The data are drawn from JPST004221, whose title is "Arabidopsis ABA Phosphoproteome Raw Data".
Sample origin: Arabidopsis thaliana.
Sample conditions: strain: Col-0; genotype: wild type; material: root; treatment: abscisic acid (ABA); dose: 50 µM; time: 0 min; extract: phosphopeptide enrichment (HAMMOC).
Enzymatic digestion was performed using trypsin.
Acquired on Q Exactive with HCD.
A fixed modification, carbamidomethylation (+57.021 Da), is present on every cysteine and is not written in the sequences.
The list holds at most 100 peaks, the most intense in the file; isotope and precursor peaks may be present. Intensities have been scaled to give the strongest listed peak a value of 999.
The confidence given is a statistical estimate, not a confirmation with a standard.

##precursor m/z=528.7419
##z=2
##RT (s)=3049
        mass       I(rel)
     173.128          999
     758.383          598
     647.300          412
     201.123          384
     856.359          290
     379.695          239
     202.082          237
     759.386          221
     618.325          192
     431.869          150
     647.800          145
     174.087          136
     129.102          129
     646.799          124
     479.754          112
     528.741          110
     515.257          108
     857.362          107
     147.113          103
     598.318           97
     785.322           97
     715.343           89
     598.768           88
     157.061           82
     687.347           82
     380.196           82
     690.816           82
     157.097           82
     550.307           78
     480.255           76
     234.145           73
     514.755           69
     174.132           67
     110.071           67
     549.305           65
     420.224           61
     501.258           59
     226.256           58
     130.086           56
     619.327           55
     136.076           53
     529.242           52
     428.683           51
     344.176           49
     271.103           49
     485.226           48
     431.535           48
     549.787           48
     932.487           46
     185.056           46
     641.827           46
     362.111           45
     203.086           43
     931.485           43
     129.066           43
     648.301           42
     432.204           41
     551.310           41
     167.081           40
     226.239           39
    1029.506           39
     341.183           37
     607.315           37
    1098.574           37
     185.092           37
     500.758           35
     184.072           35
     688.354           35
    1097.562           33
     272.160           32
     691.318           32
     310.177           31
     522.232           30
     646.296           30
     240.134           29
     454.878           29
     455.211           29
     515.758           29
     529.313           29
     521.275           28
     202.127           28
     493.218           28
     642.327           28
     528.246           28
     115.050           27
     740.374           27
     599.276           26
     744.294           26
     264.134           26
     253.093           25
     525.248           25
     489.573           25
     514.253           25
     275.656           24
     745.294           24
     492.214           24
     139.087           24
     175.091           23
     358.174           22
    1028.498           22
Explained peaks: y1 +K 147.113, y2 +S 234.145, y3 +W 420.224, y4 +T 521.275, y5 +P 618.325, y6 +S[Phospho] 785.322, y7 +A 856.359, y7²⁺ 428.683, y8²⁺ +L 485.226, b2 +SL 201.123, b3 +A 272.160, y1-H2O 129.102, y1-NH3 130.086, y6-H3PO4 687.347, y6-H3PO4²⁺ 344.176, y7-H3PO4 758.383, y7-H3PO4²⁺ 379.695, b4-H3PO4 341.183, a2 173.128, parent-H3PO4²⁺ 479.754, parent²⁺ 528.741, a2 13C 174.132, b2 13C 202.127, y7-H3PO4²⁺ 13C 380.196, parent-H3PO4²⁺ 13C 480.255, parent²⁺ 13C 529.242, y5 13C 619.327, y6-H3PO4 13C 688.354, y7-H3PO4 13C 759.386, y7 13C 857.362
Rank 1: SLAS[Phospho]PTWSK (firm)
Chemical formula: C44H70N11O17P; Monoisotopic mass: 1055.4689 Da; Share of listed intensity explained: 53%; Bonds covered: 8 of 8; Precursor neutral mass: 1055.469 Da; Order taken from the database: none